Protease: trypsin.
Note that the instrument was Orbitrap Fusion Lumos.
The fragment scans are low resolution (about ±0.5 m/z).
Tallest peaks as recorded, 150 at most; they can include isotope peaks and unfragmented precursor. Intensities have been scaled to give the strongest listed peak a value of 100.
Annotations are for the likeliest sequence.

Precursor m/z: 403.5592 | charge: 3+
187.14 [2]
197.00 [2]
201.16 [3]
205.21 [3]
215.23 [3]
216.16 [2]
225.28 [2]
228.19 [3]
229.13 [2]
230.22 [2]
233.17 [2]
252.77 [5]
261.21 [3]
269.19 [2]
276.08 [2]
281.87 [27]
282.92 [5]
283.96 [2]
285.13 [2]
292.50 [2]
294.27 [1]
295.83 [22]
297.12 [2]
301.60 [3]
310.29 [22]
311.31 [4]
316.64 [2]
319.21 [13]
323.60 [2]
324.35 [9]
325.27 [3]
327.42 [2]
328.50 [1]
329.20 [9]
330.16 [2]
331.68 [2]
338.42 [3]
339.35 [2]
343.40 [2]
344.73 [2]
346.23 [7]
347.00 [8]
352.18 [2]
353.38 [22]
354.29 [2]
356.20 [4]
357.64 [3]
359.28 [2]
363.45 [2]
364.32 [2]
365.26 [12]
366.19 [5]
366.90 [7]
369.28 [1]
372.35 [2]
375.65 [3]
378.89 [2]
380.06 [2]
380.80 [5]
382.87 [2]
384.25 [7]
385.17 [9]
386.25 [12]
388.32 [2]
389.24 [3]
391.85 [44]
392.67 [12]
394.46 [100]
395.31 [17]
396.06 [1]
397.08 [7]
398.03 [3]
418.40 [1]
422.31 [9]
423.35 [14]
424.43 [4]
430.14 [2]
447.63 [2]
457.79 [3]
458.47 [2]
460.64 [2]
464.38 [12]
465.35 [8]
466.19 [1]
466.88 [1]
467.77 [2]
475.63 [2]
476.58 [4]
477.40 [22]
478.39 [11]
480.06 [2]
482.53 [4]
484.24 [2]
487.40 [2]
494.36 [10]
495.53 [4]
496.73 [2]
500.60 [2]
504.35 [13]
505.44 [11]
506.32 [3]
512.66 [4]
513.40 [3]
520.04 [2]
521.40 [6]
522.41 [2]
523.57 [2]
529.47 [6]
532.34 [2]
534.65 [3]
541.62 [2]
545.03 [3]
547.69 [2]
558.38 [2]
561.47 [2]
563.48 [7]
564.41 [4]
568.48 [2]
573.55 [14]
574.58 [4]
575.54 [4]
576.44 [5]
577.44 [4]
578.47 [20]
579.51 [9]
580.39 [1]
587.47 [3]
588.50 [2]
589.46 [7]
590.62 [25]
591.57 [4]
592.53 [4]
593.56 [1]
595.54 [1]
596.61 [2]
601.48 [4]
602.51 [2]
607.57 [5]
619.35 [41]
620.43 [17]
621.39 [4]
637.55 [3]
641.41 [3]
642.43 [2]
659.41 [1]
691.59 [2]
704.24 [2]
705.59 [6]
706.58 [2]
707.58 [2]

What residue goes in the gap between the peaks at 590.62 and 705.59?
Difference 114.97, in line with aspartate (D) (residue mass 115.03).

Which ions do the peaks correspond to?
y2 261.21, y3 389.24, y4 504.35, y5 619.35, y5^2+ 310.29, y7^2+ 423.35, b3 364.32, b4 477.40, b5 590.62, b5^2+ 295.83, b6 705.59, b6^2+ 353.38, b5 13C 591.57, y5 13C 620.43, b6 13C 706.58

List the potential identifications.
LHLLIDDQNK, probability 99%

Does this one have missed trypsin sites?
Missed sites: 0.

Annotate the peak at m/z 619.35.
It is y5 at m/z 619.35: the last 5 residues (DDQNK), charge 1+.